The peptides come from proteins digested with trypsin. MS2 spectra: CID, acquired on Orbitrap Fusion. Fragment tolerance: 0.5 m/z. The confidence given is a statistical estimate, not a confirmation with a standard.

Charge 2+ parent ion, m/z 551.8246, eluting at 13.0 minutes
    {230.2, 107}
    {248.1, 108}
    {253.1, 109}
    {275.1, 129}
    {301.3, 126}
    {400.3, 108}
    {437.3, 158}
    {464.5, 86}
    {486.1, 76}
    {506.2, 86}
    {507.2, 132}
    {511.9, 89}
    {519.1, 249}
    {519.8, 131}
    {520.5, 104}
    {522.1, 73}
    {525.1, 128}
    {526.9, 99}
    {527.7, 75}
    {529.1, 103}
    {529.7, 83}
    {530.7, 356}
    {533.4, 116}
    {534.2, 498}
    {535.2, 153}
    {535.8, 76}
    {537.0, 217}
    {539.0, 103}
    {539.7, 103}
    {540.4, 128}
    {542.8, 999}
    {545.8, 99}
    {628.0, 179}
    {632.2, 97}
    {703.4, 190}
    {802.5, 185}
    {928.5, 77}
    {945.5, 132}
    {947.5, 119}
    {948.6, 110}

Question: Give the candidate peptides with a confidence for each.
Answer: (+229.16)-AVAASK(+42.01)ER
P(correct): 98%
Not ruled out: none in contention

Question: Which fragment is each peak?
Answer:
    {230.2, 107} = unassigned
    {248.1, 108} = unassigned
    {253.1, 109} = unassigned
    {275.1, 129} = unassigned
    {301.3, 126} = b1
    {400.3, 108} = b2
    {437.3, 158} = unassigned
    {464.5, 86} = unassigned
    {486.1, 76} = unassigned
    {506.2, 86} = unassigned
    {507.2, 132} = unassigned
    {511.9, 89} = unassigned
    {519.1, 249} = unassigned
    {519.8, 131} = unassigned
    {520.5, 104} = unassigned
    {522.1, 73} = unassigned
    {525.1, 128} = unassigned
    {526.9, 99} = unassigned
    {527.7, 75} = unassigned
    {529.1, 103} = unassigned
    {529.7, 83} = unassigned
    {530.7, 356} = unassigned
    {533.4, 116} = unassigned
    {534.2, 498} = unassigned
    {535.2, 153} = unassigned
    {535.8, 76} = unassigned
    {537.0, 217} = unassigned
    {539.0, 103} = unassigned
    {539.7, 103} = unassigned
    {540.4, 128} = unassigned
    {542.8, 999} = precursor-H2O 2+
    {545.8, 99} = unassigned
    {628.0, 179} = unassigned
    {632.2, 97} = unassigned
    {703.4, 190} = y6
    {802.5, 185} = y7
    {928.5, 77} = b7
    {945.5, 132} = unassigned
    {947.5, 119} = unassigned
    {948.6, 110} = unassigned